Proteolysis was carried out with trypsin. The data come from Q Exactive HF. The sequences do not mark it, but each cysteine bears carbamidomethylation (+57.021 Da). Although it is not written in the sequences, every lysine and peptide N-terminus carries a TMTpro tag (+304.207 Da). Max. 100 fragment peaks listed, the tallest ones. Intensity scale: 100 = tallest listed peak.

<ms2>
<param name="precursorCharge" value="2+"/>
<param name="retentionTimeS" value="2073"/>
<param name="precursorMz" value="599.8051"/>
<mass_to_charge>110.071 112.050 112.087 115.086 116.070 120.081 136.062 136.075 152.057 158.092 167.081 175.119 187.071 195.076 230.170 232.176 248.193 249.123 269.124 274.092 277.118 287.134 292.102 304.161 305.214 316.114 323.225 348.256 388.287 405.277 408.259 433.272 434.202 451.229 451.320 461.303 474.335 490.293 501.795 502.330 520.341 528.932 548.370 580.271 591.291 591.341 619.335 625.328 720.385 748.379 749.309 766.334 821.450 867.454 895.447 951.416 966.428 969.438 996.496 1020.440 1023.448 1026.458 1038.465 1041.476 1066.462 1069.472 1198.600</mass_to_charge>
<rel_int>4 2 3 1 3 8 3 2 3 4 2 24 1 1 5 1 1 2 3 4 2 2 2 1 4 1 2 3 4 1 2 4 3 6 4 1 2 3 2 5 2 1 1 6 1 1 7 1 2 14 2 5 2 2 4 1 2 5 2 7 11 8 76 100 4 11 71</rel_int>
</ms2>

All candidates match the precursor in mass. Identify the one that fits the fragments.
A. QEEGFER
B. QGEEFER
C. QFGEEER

The answer is B. b and y ion matches: 7 for A, 10 for B and 5 for C.

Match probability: 0.99
Fragment assignments: 175.119 = y1, 304.161 = y2, 451.229 = y3, 580.271 = y4, 766.334 = y6, 433.272 = b1, 490.293 = b2, 619.335 = b3, 748.379 = b4, 895.447 = b5, 158.092 = y1-NH3, 287.134 = y2-NH3, 434.202 = y3-NH3, 749.309 = y6-NH3, 405.277 = a1, 591.341 = a3, 720.385 = a4, 867.454 = a5, 591.291 = precursor-NH3 2+, 1198.600 = precursor, 316.114 = internal GEE, 112.087 = immonium R-NH3, 120.081 = immonium F, 305.214 = whole tag